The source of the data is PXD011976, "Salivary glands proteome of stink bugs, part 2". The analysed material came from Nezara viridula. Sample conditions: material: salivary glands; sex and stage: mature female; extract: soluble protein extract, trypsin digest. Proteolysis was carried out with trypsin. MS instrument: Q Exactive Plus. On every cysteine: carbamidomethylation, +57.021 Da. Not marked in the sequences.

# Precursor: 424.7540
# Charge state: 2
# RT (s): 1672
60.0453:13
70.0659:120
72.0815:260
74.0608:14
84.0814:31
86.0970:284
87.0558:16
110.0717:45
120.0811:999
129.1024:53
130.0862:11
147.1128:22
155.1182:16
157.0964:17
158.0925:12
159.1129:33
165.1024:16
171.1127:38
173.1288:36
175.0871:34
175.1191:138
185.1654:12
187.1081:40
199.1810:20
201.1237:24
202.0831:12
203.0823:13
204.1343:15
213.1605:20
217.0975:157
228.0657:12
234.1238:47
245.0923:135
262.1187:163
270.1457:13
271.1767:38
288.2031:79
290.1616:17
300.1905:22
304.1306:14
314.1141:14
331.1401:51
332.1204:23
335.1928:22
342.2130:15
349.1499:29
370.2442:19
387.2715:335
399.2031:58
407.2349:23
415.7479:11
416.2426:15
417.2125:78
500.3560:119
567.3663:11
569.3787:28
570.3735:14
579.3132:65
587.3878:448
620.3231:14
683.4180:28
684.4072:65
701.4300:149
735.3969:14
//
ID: FNSIVLR
Est. probability: 0.99
Alternatives: none close
PTMs: none
Chemical formula: C39H65N11O10
Calculated monoisotopic mass: 847.4916 Da
Backbone bonds with an ion: 6 of 6
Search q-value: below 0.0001
Protein: Large ribosomal subunit protein eL18 (NEZAVI_LOCUS7812, A0A9P0H9X4)
Residues: 43-49
Organism: Nezara viridula
Residues the ladder does not order: none
Peak identities: 60.05 imm. S; 72.08 imm. V; 86.10 imm. L/I; 87.06 imm. N; 120.08 imm. F; 158.09 y1-NH3; 173.13 int(SI-CO); 175.12 y1; 185.17 int(IV-CO); 201.12 int(SI); 202.08 int(NS); 213.16 int(IV); 234.12 a2; 245.09 b2-NH3; 262.12 b2; 271.18 y2-NH3; 288.20 y2; 300.19 int(SIV); 331.14 b3-H2O; 332.12 b3-NH3; 342.21 y6-H2O 2+; 349.15 b3; 370.24 y3-NH3; 387.27 y3; 415.75 precursor-H2O 2+; 416.24 precursor-NH3 2+; 500.36 y4; 569.38 y5-H2O; 587.39 y5; 683.42 y6-H2O; 684.41 y6-NH3; 701.43 y6